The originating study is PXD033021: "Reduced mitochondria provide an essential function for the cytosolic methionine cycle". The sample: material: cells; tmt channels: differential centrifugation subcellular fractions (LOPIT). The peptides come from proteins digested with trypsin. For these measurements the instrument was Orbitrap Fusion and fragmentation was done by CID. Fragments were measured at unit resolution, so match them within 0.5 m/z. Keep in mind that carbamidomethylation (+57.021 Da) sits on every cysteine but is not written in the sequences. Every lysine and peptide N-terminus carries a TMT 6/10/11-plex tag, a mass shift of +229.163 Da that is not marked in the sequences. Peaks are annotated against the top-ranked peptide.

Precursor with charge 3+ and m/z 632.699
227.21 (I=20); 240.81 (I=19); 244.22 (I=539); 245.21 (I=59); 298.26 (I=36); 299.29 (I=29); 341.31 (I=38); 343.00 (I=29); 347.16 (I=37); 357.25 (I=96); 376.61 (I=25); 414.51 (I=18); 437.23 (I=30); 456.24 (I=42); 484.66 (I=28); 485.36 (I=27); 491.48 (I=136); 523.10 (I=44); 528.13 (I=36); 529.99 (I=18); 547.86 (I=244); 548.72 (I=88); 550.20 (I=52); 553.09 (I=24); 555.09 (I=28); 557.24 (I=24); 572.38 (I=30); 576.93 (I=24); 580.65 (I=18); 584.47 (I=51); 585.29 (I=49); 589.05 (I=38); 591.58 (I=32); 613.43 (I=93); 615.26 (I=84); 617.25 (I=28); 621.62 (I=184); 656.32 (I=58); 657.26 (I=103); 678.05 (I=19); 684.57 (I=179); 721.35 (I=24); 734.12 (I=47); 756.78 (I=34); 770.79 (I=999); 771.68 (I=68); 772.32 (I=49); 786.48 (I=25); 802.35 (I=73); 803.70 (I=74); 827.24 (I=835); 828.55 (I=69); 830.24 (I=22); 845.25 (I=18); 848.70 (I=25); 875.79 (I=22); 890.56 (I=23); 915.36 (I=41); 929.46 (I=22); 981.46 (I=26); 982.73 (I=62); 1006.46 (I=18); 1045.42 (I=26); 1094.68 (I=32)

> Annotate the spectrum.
{"244.22": "y2 +PQ", "357.25": "y3 +L", "456.24": "y4 +V", "584.47": "y5 +Q", "485.36": "b3 +ALA", "613.43": "b4 +Q", "684.57": "b5 +A", "491.48": "b8^2 +PAE", "1094.68": "b9 +I", "547.86": "b9^2", "621.62": "b10^2 +F", "657.26": "b11^2 +A", "770.79": "b13^2 +QV", "827.24": "b14^2 +L", "227.21": "y2-17"}

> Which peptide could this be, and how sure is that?
ALAQAPAEIFAQVLPQ (99%)

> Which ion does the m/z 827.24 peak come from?
Peak at m/z 827.24, assigned b14^2: the first 14 residues (ALAQAPAEIFAQVL), charge 2+.

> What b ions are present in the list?
b3, b4, b5, b8, b9, b10, b11, b13 and b14.

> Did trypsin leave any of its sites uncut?
There are none.